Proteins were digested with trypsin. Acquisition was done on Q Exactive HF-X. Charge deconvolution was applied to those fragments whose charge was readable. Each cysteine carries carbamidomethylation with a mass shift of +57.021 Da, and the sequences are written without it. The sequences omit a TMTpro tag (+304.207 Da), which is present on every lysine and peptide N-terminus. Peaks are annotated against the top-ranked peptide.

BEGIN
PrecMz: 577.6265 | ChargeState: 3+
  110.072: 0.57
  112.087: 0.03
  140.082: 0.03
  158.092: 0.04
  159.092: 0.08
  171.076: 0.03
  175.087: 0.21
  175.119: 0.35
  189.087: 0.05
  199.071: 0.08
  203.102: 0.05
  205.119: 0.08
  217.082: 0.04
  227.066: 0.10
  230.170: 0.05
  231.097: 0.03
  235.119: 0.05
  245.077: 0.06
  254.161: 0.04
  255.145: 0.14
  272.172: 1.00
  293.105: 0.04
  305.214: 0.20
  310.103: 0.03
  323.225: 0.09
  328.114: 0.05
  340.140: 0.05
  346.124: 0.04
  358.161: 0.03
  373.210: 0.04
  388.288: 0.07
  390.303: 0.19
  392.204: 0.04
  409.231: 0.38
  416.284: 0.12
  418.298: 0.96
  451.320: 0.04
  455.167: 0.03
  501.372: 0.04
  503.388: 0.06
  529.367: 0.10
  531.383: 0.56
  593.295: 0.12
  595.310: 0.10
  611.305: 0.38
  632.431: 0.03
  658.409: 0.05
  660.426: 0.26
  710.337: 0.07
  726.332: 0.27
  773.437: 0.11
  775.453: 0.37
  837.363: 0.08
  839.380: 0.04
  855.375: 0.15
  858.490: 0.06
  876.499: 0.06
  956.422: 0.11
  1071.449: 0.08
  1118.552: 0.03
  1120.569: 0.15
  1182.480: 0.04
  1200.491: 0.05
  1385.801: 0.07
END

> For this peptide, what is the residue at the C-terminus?
Arginine, symbol R.

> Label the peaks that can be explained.
y1 +R (175.119), y2 +P (272.172), y3 +H (409.231), y3^2 (205.119), y4 +W(+15.99) (611.305), y5 +D (726.332), y6 +E (855.375), y7 +T (956.422), y8 +D (1071.449), y9 +E (1200.491), b1 +L (418.298), b2 +I (531.383), b3 +E (660.426), b4 +D (775.453), b5 +T (876.499), b7 +ED (1120.569), y1-NH3 (158.092), y2-H2O (254.161), y2-NH3 (255.145), y3-NH3 (392.204), y4-H2O (593.295), y6-H2O (837.363), y9-H2O (1182.480), b5-H2O (858.490), a1 (390.303), a2 (503.388), a3 (632.431), int. DT-CO (189.087), int. DT-H2O (199.071), int. TE-CO (203.102), int. DT (217.082), int. ED-H2O (227.066), int. TE (231.097), int. HP (235.119), int. ED (245.077), int. EDT-H2O (328.114), int. W(+15.99)H (340.140), int. EDT (346.124), int. IED (358.161), int. DW(+15.99)H (455.167), imm. H (110.072), imm. R-NH3 (112.087), imm. W (159.092), intact tag (305.214)

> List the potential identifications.
LIEDTEDW(+15.99)HPR
Probability correct: 90%

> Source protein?
PDZ and LIM domain protein 5 isoform X1 (PDLIM5, A0A9F5IT30), residues 267 to 277.

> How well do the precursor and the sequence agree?
m/z (calc) = 577.6271; error = -1.1 ppm.